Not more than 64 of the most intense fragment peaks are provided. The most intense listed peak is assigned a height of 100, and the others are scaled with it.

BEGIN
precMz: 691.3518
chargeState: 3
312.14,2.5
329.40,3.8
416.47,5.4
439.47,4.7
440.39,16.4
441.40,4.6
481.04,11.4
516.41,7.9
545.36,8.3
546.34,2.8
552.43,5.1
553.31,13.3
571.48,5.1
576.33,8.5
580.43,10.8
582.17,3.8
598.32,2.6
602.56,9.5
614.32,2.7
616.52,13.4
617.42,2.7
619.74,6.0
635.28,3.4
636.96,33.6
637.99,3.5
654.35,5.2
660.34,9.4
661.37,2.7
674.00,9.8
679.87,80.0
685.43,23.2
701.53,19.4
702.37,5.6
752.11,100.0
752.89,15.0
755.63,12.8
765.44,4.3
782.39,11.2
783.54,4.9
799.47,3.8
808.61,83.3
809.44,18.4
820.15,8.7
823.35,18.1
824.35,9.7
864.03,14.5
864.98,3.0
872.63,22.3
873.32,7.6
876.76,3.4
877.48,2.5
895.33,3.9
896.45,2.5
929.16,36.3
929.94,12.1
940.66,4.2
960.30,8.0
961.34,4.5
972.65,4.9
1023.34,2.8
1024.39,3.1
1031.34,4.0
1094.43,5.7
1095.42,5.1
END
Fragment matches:
- 312.14: b3-NH3
- 481.04: y7(2+)
- 516.41: y8(2+)
- 545.36: y4
- 546.34: y4 iso1
- 553.31: b5-NH3
- 580.43: y9(2+)
- 616.52: b11-H2O(2+)
- 636.96: y10(2+)
- 654.35: b6-NH3
- 660.34: y5
- 661.37: y5 iso1
- 685.43: precursor-H2O(3+)
- 701.53: y11(2+)
- 752.11: y12(2+)
- 755.63: b13-H2O(2+)
- 782.39: b7-H2O
- 783.54: b7-H2O iso1
- 808.61: y13(2+)
- 820.15: b14-H2O(2+)
- 823.35: y6
- 824.35: y6 iso1
- 872.63: y14(2+)
- 929.16: y15(2+)
- 972.65: y16(2+)
Top candidate: QSLQLTELQAHYDEIQR [0.99]
Modifications: none; Precursor mass error: +0.1 ppm; Bond coverage: 13 of 16; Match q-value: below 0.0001; Source protein: Myosin tail domain-containing protein (BEMITA_LOCUS10627, A0A9P0ADE7); Organism: Bemisia tabaci; Precursor neutral mass: 2071.034 Da; Order not fixed by the main ion series: E14-R17

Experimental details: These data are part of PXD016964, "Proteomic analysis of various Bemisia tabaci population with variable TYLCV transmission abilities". The sample comes from Bemisia tabaci. The sample: material: whole adult insects; medium: cotton seedlings. For digestion, trypsin was used. Spectra were acquired on LTQ Orbitrap Velos. MS2 resolution: low (0.5 m/z tolerance).